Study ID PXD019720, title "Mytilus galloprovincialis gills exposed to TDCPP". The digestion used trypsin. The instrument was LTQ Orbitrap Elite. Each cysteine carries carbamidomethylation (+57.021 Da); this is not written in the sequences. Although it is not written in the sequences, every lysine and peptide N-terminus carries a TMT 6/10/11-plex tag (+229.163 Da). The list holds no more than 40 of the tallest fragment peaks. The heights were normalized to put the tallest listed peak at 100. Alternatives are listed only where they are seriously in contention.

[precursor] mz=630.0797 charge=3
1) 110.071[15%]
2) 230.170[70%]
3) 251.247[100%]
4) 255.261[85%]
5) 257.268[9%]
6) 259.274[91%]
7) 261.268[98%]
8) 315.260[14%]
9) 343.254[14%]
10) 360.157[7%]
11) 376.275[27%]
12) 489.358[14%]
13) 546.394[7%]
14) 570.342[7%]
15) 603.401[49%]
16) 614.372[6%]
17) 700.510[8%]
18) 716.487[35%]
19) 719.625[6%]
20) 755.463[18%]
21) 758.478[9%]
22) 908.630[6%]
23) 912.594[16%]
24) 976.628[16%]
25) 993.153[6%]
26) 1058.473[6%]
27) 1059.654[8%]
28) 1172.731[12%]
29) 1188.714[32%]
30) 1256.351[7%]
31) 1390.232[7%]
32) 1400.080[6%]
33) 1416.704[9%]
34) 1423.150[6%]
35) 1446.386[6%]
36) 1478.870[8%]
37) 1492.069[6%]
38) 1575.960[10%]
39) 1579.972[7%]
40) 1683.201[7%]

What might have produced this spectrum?
LKPDFIINIK (very high)

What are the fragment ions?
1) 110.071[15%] none
2) 230.170[70%] whole tag
3) 251.247[100%] none
4) 255.261[85%] none
5) 257.268[9%] none
6) 259.274[91%] none
7) 261.268[98%] none
8) 315.260[14%] a1
9) 343.254[14%] b1
10) 360.157[7%] internal PDF
11) 376.275[27%] y1
12) 489.358[14%] y2
13) 546.394[7%] none
14) 570.342[7%] internal KPD
15) 603.401[49%] y3
16) 614.372[6%] none
17) 700.510[8%] b2
18) 716.487[35%] y4
19) 719.625[6%] none
20) 755.463[18%] none
21) 758.478[9%] none
22) 908.630[6%] none
23) 912.594[16%] b4
24) 976.628[16%] y6
25) 993.153[6%] none
26) 1058.473[6%] none
27) 1059.654[8%] b5
28) 1172.731[12%] b6
29) 1188.714[32%] y8
30) 1256.351[7%] none
31) 1390.232[7%] none
32) 1400.080[6%] none
33) 1416.704[9%] none
34) 1423.150[6%] none
35) 1446.386[6%] none
36) 1478.870[8%] none
37) 1492.069[6%] none
38) 1575.960[10%] none
39) 1579.972[7%] none
40) 1683.201[7%] none

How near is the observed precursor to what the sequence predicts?
Referenced to the computed m/z of 630.0795, the error is +0.4 ppm.

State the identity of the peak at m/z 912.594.
mz=912.594; ion=b4; description=the first 4 residues (LKPD), charge 1+